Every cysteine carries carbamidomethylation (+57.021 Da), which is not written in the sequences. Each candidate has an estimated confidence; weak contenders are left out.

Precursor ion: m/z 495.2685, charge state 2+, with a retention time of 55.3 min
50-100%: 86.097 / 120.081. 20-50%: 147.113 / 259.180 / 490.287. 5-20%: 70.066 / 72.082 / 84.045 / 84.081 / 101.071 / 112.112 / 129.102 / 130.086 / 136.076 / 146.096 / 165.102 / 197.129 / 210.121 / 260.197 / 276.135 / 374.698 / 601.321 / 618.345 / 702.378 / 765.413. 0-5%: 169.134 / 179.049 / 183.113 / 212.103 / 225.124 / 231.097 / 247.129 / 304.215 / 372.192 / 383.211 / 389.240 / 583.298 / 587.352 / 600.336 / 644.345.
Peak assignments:
a1 84.045
K-NH3 immonium 84.081
L/I immonium 86.097
Q immonium 101.071
F immonium 120.081
y1-H2O 129.102
y1-NH3 130.086
y1 147.113
a2 197.129
b2 225.124
internal TE 231.097
y2 260.197
internal FQ 276.135
b3 372.192
y6-NH3 2+ 374.698
y6 2+ 383.211
y3 389.240
y4 490.287
y5-H2O 600.336
y5-NH3 601.321
y5 618.345
y6 765.413
Peptide: [Gln->pyro-Glu]-QLFQTELK
Match confidence: very high
Not ruled out: nothing close
Bond coverage: 6 of 7
Protein match: Putative carboxymethylenebutenolidase (sll1298, P73163)
Position in protein: 239-246
Organism: Synechocystis sp.
Measured neutral mass: 988.522 Da
Residues whose order the peaks leave open: Q1-L2

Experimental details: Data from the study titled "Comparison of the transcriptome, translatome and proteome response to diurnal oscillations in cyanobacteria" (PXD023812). Sample source (organism): Synechocystis sp. PCC 6803 substr. GT-I. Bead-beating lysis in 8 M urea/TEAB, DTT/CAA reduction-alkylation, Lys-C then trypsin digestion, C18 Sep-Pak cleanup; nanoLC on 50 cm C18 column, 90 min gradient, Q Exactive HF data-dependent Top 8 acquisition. Sample details: strain: PCC 6803 substrain GT-I; material: cells; medium: BG-11; setting: turbidostat photobioreactor, artificial day-night light regime, 7% CO2. Protein cleavage by trypsin. Acquired on Q Exactive HF with HCD.